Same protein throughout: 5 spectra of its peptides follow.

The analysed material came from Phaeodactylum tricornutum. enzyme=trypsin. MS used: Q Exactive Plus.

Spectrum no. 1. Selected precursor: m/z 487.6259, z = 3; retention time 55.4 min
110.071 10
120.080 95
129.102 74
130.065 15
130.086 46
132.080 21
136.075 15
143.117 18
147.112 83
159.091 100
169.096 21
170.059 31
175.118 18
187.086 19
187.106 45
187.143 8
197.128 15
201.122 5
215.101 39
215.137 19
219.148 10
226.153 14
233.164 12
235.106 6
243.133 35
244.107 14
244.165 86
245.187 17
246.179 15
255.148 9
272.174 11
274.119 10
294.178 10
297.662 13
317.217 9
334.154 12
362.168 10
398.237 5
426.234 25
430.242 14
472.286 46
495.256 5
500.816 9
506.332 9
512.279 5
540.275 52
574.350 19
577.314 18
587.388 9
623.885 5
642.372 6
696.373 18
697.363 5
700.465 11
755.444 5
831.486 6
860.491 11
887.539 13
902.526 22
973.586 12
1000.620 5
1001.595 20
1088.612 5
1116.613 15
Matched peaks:
- 147.112: y1
- 246.179: y2
- 317.217: y3
- 244.165: y5²⁺
- 887.539: y8
- 1000.620: y9
- 500.816: y9²⁺
- 574.350: y10²⁺
- 623.885: y11²⁺
- 215.101: b2
- 129.102: y1-H2O
- 130.086: y1-NH3
- 430.242: b7-H2O²⁺
- 187.106: a2
- 362.168: int(DVF)
- 120.080: immonium F
First choice: VDVFIFRPAVAVK, 0.99

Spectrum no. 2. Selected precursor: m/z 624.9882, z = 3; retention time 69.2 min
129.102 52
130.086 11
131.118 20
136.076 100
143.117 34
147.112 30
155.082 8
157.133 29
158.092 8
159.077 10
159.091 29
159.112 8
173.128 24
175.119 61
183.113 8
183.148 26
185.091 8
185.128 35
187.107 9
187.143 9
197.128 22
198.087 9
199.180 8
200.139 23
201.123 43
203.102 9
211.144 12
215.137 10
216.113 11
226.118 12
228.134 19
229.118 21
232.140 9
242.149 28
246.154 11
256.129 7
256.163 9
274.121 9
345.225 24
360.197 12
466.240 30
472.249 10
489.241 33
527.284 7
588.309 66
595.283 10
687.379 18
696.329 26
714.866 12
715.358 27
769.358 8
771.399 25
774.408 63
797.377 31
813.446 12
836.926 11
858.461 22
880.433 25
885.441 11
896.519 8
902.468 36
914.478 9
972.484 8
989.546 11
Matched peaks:
- 175.119: y1
- 232.140: y2
- 360.197: y3
- 489.241: y4
- 588.309: y5
- 687.379: y6
- 774.408: y7
- 902.468: y8
- 228.134: b2
- 527.284: b5
- 158.092: y1-NH3
- 885.441: y8-NH3
- 769.358: b7-H2O
- 200.139: a2
First choice: QVVEAMEALQSVVEQGR, 0.99

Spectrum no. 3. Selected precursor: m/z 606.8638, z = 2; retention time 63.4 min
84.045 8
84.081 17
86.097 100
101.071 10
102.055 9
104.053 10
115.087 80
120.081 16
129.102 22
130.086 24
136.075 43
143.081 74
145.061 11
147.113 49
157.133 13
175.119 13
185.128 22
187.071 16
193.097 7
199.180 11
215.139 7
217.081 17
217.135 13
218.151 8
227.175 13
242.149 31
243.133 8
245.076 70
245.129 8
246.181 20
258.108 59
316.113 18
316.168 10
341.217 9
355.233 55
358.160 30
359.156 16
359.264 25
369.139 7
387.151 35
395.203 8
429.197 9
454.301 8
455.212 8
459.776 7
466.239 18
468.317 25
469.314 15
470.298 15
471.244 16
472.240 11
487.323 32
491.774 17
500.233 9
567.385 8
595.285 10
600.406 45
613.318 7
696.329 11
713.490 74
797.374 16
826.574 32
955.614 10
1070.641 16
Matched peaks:
- 147.113: y1
- 246.181: y2
- 359.264: y3
- 487.323: y4
- 600.406: y5
- 713.490: y6
- 826.574: y7
- 955.614: y8
- 1070.641: y9
- 143.081: b2
- 258.108: b3
- 387.151: b4
- 500.233: b5
- 613.318: b6
- 129.102: y1-H2O
- 130.086: y1-NH3
- 469.314: y4-H2O
- 470.298: y4-NH3
- 369.139: b4-H2O
- 115.087: a2
- 359.156: a4
- 472.240: a5
- 187.071: int(AD)
- 199.180: int(IL-CO)
- 215.139: int(EI-CO)
- 217.081: int(DE-CO)
- 227.175: int(IL)
- 242.149: int(IQ)
- 243.133: int(EI)
- 245.076: int(DE)
- 316.113: int(ADE)
- 341.217: int(QLV)
- 355.233: int(LIQ)
- 358.160: int(DEI)
- 429.197: int(ADEI)
- 454.301: int(IQLV)
- 468.317: int(ILIQ)
- 471.244: int(DEIL)
- 84.045: immonium E-H2O
- 84.081: immonium K-NH3
- 86.097: immonium L/I
- 101.071: immonium Q
- 102.055: immonium E
First choice: AADEILIQLVK, 0.99
Probable co-eluting peptide: IAM(ox)LAVAGYLTTEAGYR, 3+, precursor 605.98. Ions: y1 175.119, b2 185.128, y3 395.203, y4 466.239, y5 595.285, y6 696.329, y7 797.374

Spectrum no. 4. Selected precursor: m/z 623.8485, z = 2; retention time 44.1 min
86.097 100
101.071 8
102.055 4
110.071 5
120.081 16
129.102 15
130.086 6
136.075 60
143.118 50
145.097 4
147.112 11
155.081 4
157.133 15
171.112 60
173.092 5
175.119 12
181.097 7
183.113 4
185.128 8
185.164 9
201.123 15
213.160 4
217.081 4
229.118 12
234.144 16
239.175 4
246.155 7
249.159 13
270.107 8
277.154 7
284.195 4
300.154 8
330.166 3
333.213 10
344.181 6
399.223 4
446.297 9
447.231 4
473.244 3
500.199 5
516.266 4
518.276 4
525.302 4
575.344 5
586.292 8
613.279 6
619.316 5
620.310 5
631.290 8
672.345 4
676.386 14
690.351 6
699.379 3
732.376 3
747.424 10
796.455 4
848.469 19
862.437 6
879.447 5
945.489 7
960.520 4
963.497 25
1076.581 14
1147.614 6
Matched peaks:
- 147.112: y1
- 234.144: y2
- 333.213: y3
- 446.297: y4
- 575.344: y5
- 676.386: y6
- 747.424: y7
- 848.469: y8
- 963.497: y9
- 1076.581: y10
- 1147.614: y11
- 171.112: b2
- 284.195: b3
- 399.223: b4
- 129.102: y1-H2O
- 130.086: y1-NH3
- 945.489: y9-H2O
- 473.244: y9-H2O²⁺
- 143.118: a2
- 145.097: int(TA-CO)
- 155.081: int(TA-H2O)
- 157.133: int(AL-CO)
- 173.092: int(TA)
- 185.128: int(AL)
- 185.164: int(LV-CO)
- 201.123: int(LD-CO)
- 213.160: int(LV)
- 217.081: int(DT)
- 229.118: int(LD)
- 300.154: int(ALD)
- 330.166: int(LDT)
- 344.181: int(TEL)
- 86.097: immonium L/I
- 102.055: immonium E
First choice: VALDTATELVSK, 0.99

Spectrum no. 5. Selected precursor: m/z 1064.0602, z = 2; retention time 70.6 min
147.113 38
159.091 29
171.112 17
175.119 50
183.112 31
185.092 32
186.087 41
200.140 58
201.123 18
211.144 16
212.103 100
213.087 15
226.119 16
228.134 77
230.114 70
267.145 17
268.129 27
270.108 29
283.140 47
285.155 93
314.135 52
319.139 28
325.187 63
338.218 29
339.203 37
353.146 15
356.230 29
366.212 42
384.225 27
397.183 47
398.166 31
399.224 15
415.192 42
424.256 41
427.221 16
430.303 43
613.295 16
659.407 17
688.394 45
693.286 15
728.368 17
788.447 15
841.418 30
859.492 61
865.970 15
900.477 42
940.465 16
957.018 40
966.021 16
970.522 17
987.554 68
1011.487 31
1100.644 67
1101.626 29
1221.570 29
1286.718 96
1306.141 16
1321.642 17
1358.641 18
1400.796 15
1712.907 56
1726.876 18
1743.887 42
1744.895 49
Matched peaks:
- 147.113: y1
- 430.303: y4
- 659.407: y6
- 788.447: y7
- 859.492: y8
- 987.554: y9
- 1100.644: y10
- 1286.718: y11
- 1712.907: y15
- 230.114: b2
- 415.192: b4
- 613.295: b6
- 841.418: b8
- 970.522: y9-NH3
- 212.103: b2-H2O
- 213.087: b2-NH3
- 283.140: b3-H2O
- 397.183: b4-H2O
- 398.166: b4-NH3
- 1321.642: b12-H2O
- 171.112: int(GL)
- 186.087: int(AN)
- 314.135: int(PTD)
- 427.221: int(PTDI)
- 159.091: immonium W
First choice: QTANPTDIWIQAETQGLIK, 0.99

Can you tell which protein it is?
isoleucine--tRNA ligase (PTTT1_LOCUS22731, A0A8J9X4S7).

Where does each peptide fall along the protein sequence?
AADEILIQLVK (347-357), QTANPTDIWIQAETQGLIK (663-681), QVVEAMEALQSVVEQGR (809-825), VALDTATELVSK (934-945), VDVFIFRPAVAVK (1063-1075).

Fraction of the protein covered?
72 of the 1137 residues, or 6%.